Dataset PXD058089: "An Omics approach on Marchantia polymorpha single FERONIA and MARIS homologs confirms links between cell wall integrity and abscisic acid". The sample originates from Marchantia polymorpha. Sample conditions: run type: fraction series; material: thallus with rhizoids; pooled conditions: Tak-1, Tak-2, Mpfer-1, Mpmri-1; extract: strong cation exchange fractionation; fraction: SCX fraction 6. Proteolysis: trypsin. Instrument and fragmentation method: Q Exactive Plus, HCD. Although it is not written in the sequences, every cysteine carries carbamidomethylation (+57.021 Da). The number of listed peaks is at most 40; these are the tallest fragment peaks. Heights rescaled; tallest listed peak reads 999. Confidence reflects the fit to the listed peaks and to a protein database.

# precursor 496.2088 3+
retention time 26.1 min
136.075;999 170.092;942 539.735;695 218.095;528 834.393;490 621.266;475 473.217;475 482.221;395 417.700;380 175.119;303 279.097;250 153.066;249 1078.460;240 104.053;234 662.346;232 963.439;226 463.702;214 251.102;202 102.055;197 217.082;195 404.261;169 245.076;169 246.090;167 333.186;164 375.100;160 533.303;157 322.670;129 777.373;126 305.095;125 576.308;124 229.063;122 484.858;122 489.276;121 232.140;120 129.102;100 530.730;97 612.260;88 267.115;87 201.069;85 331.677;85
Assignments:
- 175.119: y1+
- 404.261: y3+
- 533.303: y4+
- 662.346: y5+
- 331.677: y5++
- 777.373: y6+
- 834.393: y7+
- 417.700: y7++
- 963.439: y8+
- 482.221: y8++
- 1078.460: y9+
- 539.735: y9++
- 621.266: y10++
- 246.090: b2+
- 322.670: y5-H2O++
- 473.217: y8-H2O++
- 530.730: y9-H2O++
- 612.260: y10-H2O++
- 229.063: b2-NH3+
- 218.095: a2+
- 217.082: internal-DE-CO
- 245.076: internal-DE
- 251.102: internal-YD-CO
- 279.097: internal-YD
- 102.055: E immonium
- 104.053: M immonium
- 136.075: Y immonium
First choice: NMYDEGDEETKR
Chance of being right: 99%
Elemental formula: C59H91N17O26S | Precursor mass error: +0.3 ppm | Intensity explained: 75% | Cleavages seen: 9 of 11 | Precursor neutral mass: 1485.605 Da